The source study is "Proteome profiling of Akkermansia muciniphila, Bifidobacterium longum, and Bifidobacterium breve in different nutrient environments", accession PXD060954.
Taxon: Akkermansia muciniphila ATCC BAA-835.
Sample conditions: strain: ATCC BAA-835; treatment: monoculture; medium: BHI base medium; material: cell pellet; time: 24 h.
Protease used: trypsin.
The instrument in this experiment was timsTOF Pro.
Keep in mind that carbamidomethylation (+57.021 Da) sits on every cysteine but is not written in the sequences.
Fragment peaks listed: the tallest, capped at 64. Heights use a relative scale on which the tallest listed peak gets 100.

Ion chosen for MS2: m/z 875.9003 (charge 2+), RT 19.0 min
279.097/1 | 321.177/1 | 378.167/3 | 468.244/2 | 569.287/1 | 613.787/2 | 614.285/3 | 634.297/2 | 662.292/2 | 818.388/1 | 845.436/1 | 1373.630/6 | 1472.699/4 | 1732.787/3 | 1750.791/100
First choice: DYVFHEDYLTFSSK (confidence 99%)
Modifications: none
Elemental formula: C82H111N17O26
Calculated mass: 1749.7886 Da
Mass error: -1.5 ppm
Matched intensity: 96%
Bonds covered: 9 of 13
Source protein: YcxB-like protein domain-containing protein (Amuc_2047, B2UP86)
Residues: 104-117
Taxon: Akkermansia muciniphila
Observed mass: 1749.786 Da
Peak annotations: 279.097 (b(2)), 321.177 (y(3)), 378.167 (b(3)), 468.244 (y(4)), 569.287 (y(5)), 613.787 (y(10)(2+)), 634.297 (a(5)), 662.292 (b(5)), 818.388 (y(13)(2+)), 845.436 (y(7)), 1373.630 (y(11)), 1472.699 (y(12)), 1750.791 (precursor)